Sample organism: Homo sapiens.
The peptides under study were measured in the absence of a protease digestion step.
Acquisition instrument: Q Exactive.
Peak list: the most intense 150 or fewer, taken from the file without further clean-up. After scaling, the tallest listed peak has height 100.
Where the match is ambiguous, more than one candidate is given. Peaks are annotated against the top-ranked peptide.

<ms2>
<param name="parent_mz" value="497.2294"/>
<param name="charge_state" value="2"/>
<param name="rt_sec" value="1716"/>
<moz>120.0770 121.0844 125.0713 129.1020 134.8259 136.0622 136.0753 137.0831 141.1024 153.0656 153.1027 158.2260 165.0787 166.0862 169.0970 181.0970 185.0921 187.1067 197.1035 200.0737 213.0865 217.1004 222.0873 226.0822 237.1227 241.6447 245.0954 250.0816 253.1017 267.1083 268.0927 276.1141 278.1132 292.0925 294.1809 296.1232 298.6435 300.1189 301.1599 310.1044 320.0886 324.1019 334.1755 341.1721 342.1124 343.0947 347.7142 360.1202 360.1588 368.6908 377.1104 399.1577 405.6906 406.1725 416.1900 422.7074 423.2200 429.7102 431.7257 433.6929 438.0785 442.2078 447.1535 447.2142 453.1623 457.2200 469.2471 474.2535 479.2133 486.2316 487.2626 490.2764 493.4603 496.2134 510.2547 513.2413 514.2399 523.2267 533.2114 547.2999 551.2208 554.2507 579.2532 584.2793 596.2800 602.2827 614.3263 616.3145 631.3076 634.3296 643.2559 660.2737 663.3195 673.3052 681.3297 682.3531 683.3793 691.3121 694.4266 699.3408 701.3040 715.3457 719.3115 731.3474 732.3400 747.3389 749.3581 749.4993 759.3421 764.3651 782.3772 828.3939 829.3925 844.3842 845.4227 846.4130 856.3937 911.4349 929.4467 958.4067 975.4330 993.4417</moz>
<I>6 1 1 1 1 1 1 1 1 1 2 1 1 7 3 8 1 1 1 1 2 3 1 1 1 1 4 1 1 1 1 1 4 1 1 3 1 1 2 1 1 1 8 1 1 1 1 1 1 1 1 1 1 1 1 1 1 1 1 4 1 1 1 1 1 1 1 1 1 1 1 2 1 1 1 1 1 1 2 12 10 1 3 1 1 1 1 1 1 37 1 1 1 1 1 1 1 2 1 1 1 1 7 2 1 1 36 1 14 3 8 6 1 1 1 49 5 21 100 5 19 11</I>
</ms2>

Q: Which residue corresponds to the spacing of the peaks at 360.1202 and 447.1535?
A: With a residue mass of 87.0320, serine (S) matches the gap of 87.0333.

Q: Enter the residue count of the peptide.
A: A total of 9 residues.

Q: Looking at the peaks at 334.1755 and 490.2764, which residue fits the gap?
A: The spacing comes out at 156.1009. That corresponds to arginine (R), residue mass 156.1011.

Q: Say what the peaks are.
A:
166.0862: y1+ +F
237.1227: y2+ +A
334.1755: y3+ +P
490.2764: y4+ +R
547.2999: y5+ +G
634.3296: y6+ +S
749.3581: y7+ +D
846.4130: y8+ +P
245.0954: b2+ +M(+15.99)P
360.1202: b3+ +D
447.1535: b4+ +S
660.2737: b6+ +GR
616.3145: y6-H2O+
731.3474: y7-H2O+
732.3400: y7-NH3+
828.3939: y8-H2O+
181.0970: b2-CH4SO+
296.1232: b3-CH4SO+
342.1124: b3-H2O+
596.2800: b6-CH4SO+
643.2559: b6-NH3+
764.3651: b8-CH4SO+
406.1725: b8-NH3++
217.1004: a2+
993.4417: p+
300.1189: int(PDS)
301.1599: int(SGR)
416.1900: int(DSGR)
513.2413: int(PDSGR)
514.2399: int(PDSGR) isotope
829.3925: y8-H2O+ isotope

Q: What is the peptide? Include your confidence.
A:
- M(+15.99)PDSGRPAF	99%

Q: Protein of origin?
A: Cyclin-dependent kinase 16 (CDK16, Q00536), residues 481 to 489.

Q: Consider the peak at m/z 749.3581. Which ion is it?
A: Ion y7+ is the peak at m/z 749.3581: the last 7 residues (DSGRPAF), charge 1+.

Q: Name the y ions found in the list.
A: y1, y2, y3, y4, y5, y6, y7 and y8.